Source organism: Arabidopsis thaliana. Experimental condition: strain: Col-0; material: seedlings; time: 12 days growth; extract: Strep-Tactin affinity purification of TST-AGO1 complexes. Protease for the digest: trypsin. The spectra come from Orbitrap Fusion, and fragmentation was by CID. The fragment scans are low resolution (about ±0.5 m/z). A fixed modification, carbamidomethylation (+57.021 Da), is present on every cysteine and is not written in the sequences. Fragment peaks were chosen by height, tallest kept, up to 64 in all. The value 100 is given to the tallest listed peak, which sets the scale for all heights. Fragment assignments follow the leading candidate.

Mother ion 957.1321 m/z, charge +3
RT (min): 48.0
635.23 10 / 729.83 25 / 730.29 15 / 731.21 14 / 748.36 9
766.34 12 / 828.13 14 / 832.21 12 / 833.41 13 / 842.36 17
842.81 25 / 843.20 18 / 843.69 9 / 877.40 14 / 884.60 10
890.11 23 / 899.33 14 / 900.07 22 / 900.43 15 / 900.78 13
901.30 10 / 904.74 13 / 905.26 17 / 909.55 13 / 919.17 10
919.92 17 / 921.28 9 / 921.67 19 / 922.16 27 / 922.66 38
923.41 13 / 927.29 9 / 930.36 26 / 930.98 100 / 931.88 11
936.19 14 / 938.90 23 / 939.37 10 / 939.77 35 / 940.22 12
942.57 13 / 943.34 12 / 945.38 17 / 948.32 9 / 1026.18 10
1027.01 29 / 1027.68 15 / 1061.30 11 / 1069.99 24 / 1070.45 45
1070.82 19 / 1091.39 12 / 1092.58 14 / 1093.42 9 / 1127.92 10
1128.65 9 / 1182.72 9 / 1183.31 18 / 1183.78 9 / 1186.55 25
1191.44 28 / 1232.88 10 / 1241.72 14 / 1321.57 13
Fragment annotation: 635.23 is y5; 748.36 is y6; 877.40 is y7; 1091.39 is y9; 1321.57 is y11; 729.83 is y12²⁺; 842.36 is y14²⁺; 1070.45 is y18²⁺; 1186.55 is b11; 890.11 is b16²⁺; 939.77 is b17²⁺; 1191.44 is y20²⁺ or b21²⁺
Proposed sequence: SGMLVQDPTKEPKHDDVDEIFNQAR
Probability: 99%
PTMs: none
Elemental formula: C122H193N35O43S
Monoisotopic mass: 2868.3712 Da
Error: +1.1 ppm
Bonds covered: 9 of 24
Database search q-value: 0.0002
Observed mass: 2868.374 Da
Order taken from the database: S1-D7, P8-E11, P12-K13, F21-R25